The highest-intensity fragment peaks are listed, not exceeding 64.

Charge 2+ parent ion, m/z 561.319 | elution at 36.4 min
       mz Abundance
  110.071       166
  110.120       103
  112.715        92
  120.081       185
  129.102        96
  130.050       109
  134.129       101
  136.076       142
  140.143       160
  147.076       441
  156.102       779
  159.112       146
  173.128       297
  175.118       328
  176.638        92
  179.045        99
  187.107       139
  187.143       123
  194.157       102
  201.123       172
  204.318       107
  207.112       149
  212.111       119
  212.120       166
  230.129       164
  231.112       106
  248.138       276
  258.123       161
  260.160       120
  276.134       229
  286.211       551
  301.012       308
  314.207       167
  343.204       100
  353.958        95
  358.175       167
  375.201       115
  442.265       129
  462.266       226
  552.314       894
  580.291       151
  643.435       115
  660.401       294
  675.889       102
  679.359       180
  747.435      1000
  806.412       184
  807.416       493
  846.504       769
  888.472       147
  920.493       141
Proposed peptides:
1. QFVSVVSK[+72.0211]R: 0.90
Modifications: lactylation on K8; Share of listed intensity explained: 39%; Cleavages seen: 5 of 8; Stretches of unproven order: Q1-F2, S7-K8
Ion assignments: imm(F) 120.081; y1 175.118; a2 248.138; b2-H2O 258.123; b2 276.134; b3-NH3 358.175; b3 375.201; y3 462.266; p-H2O++ 552.314; y5 660.401; y6 747.435; y7 846.504

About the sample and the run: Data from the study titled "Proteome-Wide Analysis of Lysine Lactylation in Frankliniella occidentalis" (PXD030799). Sample species: Frankliniella sp. BIOUG14947-G11. The sample was digested using trypsin. Precursors were fragmented using HCD; instrument: Q Exactive HF.